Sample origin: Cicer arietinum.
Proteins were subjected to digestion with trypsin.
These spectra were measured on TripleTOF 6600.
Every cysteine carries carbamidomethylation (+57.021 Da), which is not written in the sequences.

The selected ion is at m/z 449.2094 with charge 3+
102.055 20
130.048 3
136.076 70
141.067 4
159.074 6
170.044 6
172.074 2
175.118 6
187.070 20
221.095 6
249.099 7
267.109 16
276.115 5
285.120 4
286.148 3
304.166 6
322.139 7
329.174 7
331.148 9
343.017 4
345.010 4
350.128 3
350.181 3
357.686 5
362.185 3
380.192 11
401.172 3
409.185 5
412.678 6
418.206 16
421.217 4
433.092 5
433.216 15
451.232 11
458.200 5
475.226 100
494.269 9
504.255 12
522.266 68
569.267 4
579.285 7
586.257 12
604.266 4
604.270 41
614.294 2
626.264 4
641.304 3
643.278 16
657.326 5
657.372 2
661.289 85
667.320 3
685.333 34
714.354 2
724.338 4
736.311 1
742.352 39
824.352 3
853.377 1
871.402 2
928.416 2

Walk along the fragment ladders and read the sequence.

For the precursor at m/z 449.2094 in charge state 3+, the neutral mass is 1344.606 Da.

y ions: C-terminus first, starting mass water plus a proton (19.018):
y1 175.118: +156.100 = R
y2 304.166: +129.048 = E
y3 418.206: +114.040 = N
y4 475.226: +57.020 = G
y5 604.270: +129.044 = E
y6 661.289: +57.019 = G
y7 824.352: +163.063 = Y
Going from the last y ion to the whole peptide (MH+): 521.26 = an unassigned stretch

b series, N-terminal end first, starting from the mass of a proton (1.007):
b2 267.109: +266.102 = maybe E + H; order not shown
b3 380.192: +113.083 = L/I
b4 451.232: +71.040 = A
b5 522.266: +71.034 = A
b6 685.333: +163.067 = Y
b7 742.352: +57.019 = G
b8 871.402: +129.050 = E
b9 928.416: +57.014 = G
MH+ less water exceeds the last b ion by 399.19, corresponding to an unassigned stretch

These singly charged ions give only part of the sequence: [266.102]LAAYGEGNER. Any L could be I.

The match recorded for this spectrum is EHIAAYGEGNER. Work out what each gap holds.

266.102: EH, 266.102 by calculation
Total: 1344.606 Da calculated, 1344.606 Da from the precursor.

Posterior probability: 99%
Peak annotations: {"y4": 475.226, "y6": 661.289, "imm(Y)": 136.076, "b5": 522.266, "y5": 604.270, "b7": 742.352, "b6": 685.333, "a1": 102.055, "int GE": 187.070, "b2": 267.109, "y3": 418.206, "y6-H2O": 643.278, "b4-H2O": 433.216, "b11^2": 586.257, "b5-H2O": 504.255, "b3": 380.192, "b4": 451.232, "y6^2": 331.148, "a5": 494.269, "b2-H2O": 249.099, "y6-H2O^2": 322.139, "y1": 175.118, "y7^2": 412.678, "y2": 304.166, "y4-NH3": 458.200, "b7-H2O": 724.338, "y7": 824.352, "y2-H2O": 286.148, "b3-H2O": 362.185, "y3-NH3": 401.172, "b6-H2O": 667.320, "a7": 714.354, "b8": 871.402, "b9": 928.416, "b8-H2O": 853.377}